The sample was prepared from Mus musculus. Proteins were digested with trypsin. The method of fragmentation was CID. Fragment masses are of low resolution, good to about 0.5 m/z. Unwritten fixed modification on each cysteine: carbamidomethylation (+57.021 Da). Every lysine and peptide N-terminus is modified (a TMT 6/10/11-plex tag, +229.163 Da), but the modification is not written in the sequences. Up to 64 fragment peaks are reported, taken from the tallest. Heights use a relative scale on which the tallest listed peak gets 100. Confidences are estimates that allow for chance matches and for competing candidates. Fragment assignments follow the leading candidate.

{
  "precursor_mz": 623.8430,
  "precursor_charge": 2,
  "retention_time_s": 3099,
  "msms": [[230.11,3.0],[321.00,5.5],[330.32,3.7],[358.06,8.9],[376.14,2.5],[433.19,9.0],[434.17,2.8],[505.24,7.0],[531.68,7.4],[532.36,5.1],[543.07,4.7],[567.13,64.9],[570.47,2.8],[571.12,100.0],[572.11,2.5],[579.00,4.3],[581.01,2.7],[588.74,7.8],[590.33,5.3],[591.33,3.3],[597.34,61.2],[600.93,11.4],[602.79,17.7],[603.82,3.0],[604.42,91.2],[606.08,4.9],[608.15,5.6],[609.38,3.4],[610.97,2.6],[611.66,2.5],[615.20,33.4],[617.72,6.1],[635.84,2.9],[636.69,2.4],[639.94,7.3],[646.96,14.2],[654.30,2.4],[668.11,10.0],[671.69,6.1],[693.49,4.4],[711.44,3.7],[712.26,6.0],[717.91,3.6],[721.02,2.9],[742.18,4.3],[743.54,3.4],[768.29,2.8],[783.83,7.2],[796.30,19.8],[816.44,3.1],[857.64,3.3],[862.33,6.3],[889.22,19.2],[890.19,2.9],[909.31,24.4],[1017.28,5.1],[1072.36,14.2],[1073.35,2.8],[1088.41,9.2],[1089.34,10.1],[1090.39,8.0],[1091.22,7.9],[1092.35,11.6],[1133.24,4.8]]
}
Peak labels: b5 at 909.31; b4 at 796.30; y6 at 889.22; b6 at 1072.36; b3 at 668.11; y3-H2O at 433.19; b1 at 358.06; b2 at 505.24; y2-NH3 at 321.00; y5 at 742.18; y6 13C at 890.19; b6 13C at 1073.35; a4 at 768.29
Peptide call: QFYQLYR
Match probability: 0.99
PTMs: only the fixed ones
Molecular formula: C57[13C]4H88N13[15N]O14
Monoisotopic mass: 1245.6709 Da
Precursor error: +0.4 ppm
Backbone bonds with an ion: 6 of 6
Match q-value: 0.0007
Protein: Intraflagellar transport protein 27 homolog (Ift27, Q9D0P8)
Neutral mass: 1245.671 Da
Stretches of unproven order: none